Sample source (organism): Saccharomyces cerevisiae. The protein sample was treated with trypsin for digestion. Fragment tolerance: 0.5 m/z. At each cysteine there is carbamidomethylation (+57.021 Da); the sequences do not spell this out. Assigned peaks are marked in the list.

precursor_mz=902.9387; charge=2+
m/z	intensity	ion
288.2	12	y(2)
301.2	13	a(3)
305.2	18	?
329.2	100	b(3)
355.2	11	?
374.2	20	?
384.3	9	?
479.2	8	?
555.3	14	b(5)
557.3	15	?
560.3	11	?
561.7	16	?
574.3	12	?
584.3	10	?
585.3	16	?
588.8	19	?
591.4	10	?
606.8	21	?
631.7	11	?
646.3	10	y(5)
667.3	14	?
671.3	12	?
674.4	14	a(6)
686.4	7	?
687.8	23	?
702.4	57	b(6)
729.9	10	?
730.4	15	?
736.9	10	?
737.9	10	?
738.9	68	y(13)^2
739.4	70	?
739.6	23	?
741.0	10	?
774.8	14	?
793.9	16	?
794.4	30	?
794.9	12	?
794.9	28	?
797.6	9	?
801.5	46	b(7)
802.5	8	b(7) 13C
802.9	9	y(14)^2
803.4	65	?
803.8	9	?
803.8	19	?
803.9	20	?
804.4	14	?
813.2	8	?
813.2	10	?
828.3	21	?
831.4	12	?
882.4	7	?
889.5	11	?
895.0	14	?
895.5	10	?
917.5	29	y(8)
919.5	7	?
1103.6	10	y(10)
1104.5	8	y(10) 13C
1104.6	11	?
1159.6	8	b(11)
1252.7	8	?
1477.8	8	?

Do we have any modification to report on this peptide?
No, none.

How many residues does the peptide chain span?
Number of residues: 16.

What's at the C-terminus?
Arginine, i.e. R.

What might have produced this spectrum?
1) TVQPEFVSGDVNEDIR: confident, 99%

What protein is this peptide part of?
Vacuolar zinc transporter ZRC1 (ZRC1, P20107), residues 368 to 383.

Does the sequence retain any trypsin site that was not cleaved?
None.

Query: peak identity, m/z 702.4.
m/z 702.4 corresponds to b(6), i.e. the first 6 residues (TVQPEF), charge 1+.